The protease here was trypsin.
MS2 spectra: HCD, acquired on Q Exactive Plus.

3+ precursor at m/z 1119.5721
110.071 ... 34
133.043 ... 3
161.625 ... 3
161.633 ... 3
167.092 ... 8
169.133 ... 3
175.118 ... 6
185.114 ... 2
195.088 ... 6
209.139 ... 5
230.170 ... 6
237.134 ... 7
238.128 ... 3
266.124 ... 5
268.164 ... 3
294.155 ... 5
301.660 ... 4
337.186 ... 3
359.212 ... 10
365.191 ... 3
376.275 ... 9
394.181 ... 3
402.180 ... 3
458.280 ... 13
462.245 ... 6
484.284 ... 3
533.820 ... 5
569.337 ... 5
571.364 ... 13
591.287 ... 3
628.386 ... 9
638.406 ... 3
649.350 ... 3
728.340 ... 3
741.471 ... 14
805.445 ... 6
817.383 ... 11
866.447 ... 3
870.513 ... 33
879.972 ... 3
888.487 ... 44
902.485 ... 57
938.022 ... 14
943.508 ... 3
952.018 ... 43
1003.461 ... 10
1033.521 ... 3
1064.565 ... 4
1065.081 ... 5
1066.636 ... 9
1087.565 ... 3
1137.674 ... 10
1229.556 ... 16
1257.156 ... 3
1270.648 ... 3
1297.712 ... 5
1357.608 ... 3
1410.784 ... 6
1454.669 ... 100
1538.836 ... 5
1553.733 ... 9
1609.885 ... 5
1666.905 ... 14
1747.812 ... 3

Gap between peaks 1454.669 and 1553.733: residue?
The residue matching the gap of 99.064 is valine (V), residue mass 99.068.

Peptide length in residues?
Residues: 28.

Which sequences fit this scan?
[TMT6plex]-EVLGIEPVAC[Carbamidomethyl]IQAGHVPGAPEWPEETWR (very strong)

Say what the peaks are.
imm(H) = 110.071, imm(C(cam)) = 133.043, int(GH-CO) = 167.092, y1+ = 175.118, int(GH) = 195.088, int(HV-CO) = 209.139, tag ion = 230.170, int(HV) = 237.134, int(AGH) = 266.124, int(PVA) = 268.164, int(GHV) = 294.155, b1+ = 359.212, int(AGHV) = 365.191, int(QAGH) = 394.181, int(C[Carbamidomethyl]IQ) = 402.180, b2+ = 458.280, y3+ = 462.245, b3+ = 571.364, y4+ = 591.287, b4+ = 628.386, b5+ = 741.471, y6+ = 817.383, b6+ = 870.513, b15++ = 902.485, b16-NH3++ = 943.508, b16++ = 952.018, y7+ = 1003.461, b19++ = 1064.565, b8+ = 1066.636, b9+ = 1137.674, y9+ = 1229.556, b22++ = 1270.648, y11+ = 1357.608, b11+ = 1410.784, y12+ = 1454.669, b12+ = 1538.836, y13+ = 1553.733, b13+ = 1609.885, b14+ = 1666.905, y15+ = 1747.812

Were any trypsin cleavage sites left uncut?
Zero.